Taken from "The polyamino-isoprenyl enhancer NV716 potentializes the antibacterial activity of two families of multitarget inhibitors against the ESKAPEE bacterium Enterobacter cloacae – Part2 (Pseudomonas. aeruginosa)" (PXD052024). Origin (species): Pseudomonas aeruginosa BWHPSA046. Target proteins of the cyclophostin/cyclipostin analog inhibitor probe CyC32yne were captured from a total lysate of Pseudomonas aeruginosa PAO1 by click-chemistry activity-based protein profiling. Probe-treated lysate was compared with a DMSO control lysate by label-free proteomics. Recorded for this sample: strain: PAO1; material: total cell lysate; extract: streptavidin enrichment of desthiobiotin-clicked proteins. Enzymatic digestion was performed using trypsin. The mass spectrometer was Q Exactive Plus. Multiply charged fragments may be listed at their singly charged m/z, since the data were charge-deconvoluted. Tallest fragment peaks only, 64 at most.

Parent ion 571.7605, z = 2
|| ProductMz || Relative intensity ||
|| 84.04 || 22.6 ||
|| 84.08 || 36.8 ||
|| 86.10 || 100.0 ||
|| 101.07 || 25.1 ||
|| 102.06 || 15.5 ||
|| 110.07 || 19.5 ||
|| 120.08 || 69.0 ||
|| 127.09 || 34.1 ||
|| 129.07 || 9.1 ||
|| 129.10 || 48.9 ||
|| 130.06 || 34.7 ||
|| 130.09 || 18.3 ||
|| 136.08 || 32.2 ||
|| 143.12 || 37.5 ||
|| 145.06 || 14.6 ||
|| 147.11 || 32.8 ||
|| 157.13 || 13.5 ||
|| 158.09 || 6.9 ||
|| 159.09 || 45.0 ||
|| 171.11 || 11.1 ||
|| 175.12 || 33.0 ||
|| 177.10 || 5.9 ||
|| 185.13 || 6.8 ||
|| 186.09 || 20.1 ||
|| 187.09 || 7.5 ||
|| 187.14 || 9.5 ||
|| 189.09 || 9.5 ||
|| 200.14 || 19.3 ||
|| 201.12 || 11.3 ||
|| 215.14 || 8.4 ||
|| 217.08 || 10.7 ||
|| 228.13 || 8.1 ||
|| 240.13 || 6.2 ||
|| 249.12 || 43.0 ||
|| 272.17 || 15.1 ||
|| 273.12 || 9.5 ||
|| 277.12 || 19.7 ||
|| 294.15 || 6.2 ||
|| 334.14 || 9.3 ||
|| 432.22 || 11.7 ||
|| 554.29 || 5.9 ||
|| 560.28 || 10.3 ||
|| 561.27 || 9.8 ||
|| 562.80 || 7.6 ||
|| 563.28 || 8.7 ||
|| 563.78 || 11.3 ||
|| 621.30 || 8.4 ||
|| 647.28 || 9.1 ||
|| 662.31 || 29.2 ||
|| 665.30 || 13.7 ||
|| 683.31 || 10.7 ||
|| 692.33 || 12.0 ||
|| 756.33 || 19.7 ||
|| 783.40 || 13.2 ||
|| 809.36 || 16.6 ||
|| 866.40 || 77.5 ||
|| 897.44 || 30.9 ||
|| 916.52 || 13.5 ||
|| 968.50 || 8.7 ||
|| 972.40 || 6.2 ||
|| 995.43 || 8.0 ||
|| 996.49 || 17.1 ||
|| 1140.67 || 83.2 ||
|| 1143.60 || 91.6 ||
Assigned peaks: y1 175.12 | y4 432.22 | y6 662.31 | y8 866.40 | y9 995.43 | b2 277.12 | b3 334.14 | y1-NH3 158.09 | a2 249.12 | Imm-E-H2O 84.04 | Imm-E 102.06 | Imm-F 120.08
Ranking:
- FEGFTEAGER | 99%
Modifications: none | Bonds covered: 6 of 9 | Stretches of unproven order: T5-E6, A7-E9